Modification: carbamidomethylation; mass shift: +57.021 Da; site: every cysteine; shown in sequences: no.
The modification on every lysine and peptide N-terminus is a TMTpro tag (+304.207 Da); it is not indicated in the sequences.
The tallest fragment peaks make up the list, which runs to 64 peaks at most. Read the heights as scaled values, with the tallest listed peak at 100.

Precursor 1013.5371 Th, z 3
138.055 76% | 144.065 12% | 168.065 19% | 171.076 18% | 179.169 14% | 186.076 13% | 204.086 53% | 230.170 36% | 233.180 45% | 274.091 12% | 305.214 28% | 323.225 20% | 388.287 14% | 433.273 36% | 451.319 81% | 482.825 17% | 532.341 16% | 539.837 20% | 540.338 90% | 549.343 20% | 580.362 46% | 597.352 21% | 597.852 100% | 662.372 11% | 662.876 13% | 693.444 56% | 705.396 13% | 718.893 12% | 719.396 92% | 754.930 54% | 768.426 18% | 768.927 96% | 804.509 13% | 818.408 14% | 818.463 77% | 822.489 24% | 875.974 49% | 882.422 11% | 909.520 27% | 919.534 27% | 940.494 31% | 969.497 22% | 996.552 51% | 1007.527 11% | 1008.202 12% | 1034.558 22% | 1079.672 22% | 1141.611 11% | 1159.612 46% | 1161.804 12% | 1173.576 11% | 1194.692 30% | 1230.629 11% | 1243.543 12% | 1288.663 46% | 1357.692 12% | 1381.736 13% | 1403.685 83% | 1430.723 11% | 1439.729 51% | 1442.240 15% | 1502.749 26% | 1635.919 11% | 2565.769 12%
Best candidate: QVKDN(deam)ENVVN(deam)EYSSELEK, probability 0.99
Modifications: deamidation on N5 and deamidation on N10
Molecular formula: C113[13C]21H215N25[15N]6O47
Monoisotopic mass: 3037.5913 Da
Precursor error: -0.6 ppm
Share of listed intensity explained: 62%
Bond coverage: 17 of 17
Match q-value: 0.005
Source protein: Fibrinogen beta chain (FGB, P02675)
Residues: 161-178
Measured neutral mass: 3037.589 Da
Order taken from the database: none
Marked peaks: whole tag (305.21), b(1)+ (433.27), y(1)+ (451.32), b(3)++ (482.83), b(2)+ (532.34), b(4)++ (540.34), y(2)+ (580.36), b(5)++ (597.85), b(6)++ (662.37), b(6)++ isotope (662.88), y(3)+ (693.44), b(7)++ (719.40), b(8)++ (768.93), b(9)++ (818.46), y(4)+ (822.49), b(10)++ (875.97), y(5)+ (909.52), b(11)++ (940.49), y(6)+ (996.55), parent-H2O+++ (1007.53), b(4)+ (1079.67), y(7)-H2O+ (1141.61), y(7)+ (1159.61), b(15)++ (1173.58), b(5)+ (1194.69), y(8)+ (1288.66), y(9)+ (1403.69), y(10)+ (1502.75), b(9)+ (1635.92)

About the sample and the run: Derived from Homo sapiens. Enzyme: trypsin. For these measurements the instrument was Orbitrap Exploris 480 and fragmentation was done by HCD.